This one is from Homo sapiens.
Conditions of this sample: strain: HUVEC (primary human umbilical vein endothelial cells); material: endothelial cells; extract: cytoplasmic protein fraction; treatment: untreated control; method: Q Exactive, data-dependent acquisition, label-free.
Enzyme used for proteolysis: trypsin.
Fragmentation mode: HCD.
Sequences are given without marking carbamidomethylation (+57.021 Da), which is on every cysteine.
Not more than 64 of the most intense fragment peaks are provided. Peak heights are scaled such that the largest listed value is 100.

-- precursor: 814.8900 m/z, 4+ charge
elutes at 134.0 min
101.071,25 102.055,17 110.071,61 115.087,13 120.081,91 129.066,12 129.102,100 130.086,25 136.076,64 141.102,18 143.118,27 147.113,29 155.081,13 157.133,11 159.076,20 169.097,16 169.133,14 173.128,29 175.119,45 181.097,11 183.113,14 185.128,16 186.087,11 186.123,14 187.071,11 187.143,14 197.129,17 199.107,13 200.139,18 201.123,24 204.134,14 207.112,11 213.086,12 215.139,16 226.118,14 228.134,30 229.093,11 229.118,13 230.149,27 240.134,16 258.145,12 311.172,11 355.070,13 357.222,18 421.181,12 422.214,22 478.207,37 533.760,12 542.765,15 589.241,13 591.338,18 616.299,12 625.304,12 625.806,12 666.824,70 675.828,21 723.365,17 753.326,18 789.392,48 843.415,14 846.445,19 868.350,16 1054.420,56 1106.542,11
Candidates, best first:
1) SLRPHHDASTFTINIALN[Deamidated]NVGEDFQGGGCK (45%)
2) SLRPHHDASTFTINIALNN[Deamidated]VGEDFQGGGCK (35%)
The site of the modification is ambiguous.
Species: Homo sapiens
Peak identities for the leading candidate: immonium Q = 101.071; immonium E = 102.055; immonium H = 110.071; immonium F = 120.081; y1-H2O = 129.102; y1-NH3 = 130.086; y1 = 147.113; int(IA-CO) = 157.133; int(AS) = 159.076; a2 = 173.128; b2-H2O = 183.113; int(IA) = 185.128; int(QG) = 186.087; int(DA) = 187.071; int(TI-CO) = 187.143; int(TI-H2O) = 197.129; int(IN-CO) = 200.139; b2 = 201.123; int(TI) = 215.139; int(IN) = 228.134; int(LN[Deamidated]) = 229.118; b3 = 357.222; y4 = 421.181; b7^2+ = 422.214; y5 = 478.207; b10-H2O^2+ = 542.765; y6-NH3 = 589.241; b5 = 591.338; b11-H2O^2+ = 616.299; b11^2+ = 625.304; b11^2+ iso1 = 625.806; b12-H2O^2+ = 666.824; b12^2+ = 675.828; b13-H2O^2+ = 723.365; y7 = 753.326; b14^2+ = 789.392; b7 = 843.415; y8 = 868.350; y10 = 1054.420